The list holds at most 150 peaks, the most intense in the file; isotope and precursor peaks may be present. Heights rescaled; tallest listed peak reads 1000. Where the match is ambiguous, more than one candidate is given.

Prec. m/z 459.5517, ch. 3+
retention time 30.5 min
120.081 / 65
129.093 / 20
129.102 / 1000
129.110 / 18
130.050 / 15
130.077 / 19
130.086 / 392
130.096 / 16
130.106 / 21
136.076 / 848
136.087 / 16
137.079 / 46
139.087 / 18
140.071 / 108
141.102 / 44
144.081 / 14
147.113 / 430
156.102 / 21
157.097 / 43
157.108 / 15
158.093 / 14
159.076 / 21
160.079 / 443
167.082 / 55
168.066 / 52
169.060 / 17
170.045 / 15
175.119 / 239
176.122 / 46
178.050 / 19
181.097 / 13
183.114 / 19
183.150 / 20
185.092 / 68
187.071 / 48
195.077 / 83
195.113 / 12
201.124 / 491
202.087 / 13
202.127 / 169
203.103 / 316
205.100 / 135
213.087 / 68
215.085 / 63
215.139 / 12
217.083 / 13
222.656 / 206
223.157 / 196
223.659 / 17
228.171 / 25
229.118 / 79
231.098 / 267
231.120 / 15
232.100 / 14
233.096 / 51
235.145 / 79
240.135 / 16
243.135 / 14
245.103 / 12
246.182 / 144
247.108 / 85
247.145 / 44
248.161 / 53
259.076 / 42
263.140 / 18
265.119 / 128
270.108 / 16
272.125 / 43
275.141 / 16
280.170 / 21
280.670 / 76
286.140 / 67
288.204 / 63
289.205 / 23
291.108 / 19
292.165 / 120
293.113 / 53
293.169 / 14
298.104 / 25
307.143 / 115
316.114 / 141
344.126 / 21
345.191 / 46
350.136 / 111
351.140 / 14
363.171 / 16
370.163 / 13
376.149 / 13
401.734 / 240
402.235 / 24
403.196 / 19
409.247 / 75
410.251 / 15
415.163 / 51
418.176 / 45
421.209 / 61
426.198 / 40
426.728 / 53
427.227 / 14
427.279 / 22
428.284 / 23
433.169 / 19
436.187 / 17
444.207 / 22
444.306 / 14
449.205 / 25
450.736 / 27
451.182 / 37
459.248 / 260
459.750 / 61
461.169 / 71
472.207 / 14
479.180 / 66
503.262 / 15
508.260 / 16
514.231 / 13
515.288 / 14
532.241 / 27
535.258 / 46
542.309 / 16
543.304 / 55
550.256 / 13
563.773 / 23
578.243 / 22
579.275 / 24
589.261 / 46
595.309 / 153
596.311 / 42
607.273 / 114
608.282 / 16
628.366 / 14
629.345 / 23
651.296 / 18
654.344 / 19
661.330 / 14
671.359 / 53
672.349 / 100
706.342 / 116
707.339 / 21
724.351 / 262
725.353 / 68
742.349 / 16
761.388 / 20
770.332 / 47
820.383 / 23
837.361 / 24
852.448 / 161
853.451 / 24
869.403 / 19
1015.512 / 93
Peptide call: MTEYKEGEYVK, 99%
Theoretical neutral mass: 1375.6330 Da | Precursor error: +0.2 ppm | Intensity explained: 42% | Bond coverage: 8 of 10 | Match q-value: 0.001 | Organism: Treponema denticola | Observed mass: 1375.633 Da
Ions assigned: 129.102 -> y1-18 | 130.086 -> y1-17 | 136.076 -> Y immonium | 137.079 -> Y immonium M+1 | 147.113 -> y1 | 205.100 -> a2 | 215.085 -> b2-18 | 228.171 -> y2-18 | 233.096 -> b2 | 246.182 -> y2 | 298.104 -> EGE-18 internal | 316.114 -> EGE internal | 344.126 -> b3-18 | 350.136 -> GEY internal | 351.140 -> GEY internal M+1 | 403.196 -> EYK-18 internal | 409.247 -> y3 | 410.251 -> y3 M+1 | 421.209 -> EYK internal | 426.728 -> y7(2+) | 427.227 -> y7(2+) M+1 | 444.207 -> KEGE internal | 449.205 -> GEYV internal | 479.180 -> EGEY internal | 508.260 -> y8(2+) | 550.256 -> EYKE internal | 563.773 -> y9-18(2+) | 595.309 -> y5 | 596.311 -> y5 M+1 | 706.342 -> y6-18 | 724.351 -> y6 | 725.353 -> y6 M+1 | 852.448 -> y7 | 853.451 -> y7 M+1 | 1015.512 -> y8

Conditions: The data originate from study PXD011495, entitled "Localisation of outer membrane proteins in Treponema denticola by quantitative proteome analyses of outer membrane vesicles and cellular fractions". Organism: Treponema denticola ATCC 35405. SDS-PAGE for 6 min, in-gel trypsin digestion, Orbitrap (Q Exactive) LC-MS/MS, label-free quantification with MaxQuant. Recorded for this sample: strain: ATCC 35405. The protease here was trypsin. MS/MS on Q Exactive, fragmentation by HCD.